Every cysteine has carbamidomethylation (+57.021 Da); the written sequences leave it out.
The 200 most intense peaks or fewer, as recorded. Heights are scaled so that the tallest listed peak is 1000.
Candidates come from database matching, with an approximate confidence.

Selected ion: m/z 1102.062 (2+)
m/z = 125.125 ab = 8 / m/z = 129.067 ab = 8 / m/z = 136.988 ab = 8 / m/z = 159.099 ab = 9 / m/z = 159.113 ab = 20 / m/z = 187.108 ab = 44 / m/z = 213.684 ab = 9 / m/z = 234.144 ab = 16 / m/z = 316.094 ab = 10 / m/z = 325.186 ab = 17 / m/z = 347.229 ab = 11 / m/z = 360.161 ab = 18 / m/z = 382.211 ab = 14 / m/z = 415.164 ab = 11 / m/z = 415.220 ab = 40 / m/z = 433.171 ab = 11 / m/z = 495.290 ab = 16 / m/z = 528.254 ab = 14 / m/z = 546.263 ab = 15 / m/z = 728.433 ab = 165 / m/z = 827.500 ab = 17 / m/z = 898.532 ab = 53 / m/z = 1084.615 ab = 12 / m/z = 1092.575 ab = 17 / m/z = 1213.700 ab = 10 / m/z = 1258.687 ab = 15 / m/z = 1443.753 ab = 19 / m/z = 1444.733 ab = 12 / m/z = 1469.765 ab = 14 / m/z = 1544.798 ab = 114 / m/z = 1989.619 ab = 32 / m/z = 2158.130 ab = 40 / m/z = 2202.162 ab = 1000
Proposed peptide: SVIDMITDDESVAVGPNIISK (99%)
PTMs: none
Molecular formula: C94H159N23O35S
Calculated monoisotopic mass: 2202.1090 Da
Explained intensity: 33%
Bonds covered: 12 of 20
Precursor neutral mass: 2202.109 Da
Stretches of unproven order: S1-V2, I3-D4, S11-V12, G15-I18, S20-K21
Fragment matches:
159.113,a2
187.108,b2
234.144,y2
325.186,int. PNI
347.229,y3
360.161,int. IDM
382.211,int. GPNI
415.220,b4
528.254,b5-H2O
546.263,b5
728.433,y7
827.500,y8
898.532,y9
1084.615,y11
1213.700,y12
1443.753,y14
1544.798,y15

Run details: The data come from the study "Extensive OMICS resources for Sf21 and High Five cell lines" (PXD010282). Species listed for the study: Spodoptera frugiperda and Trichoplusia ni. Digestion protease: trypsin. Charge deconvolution was applied to those fragments whose charge was readable.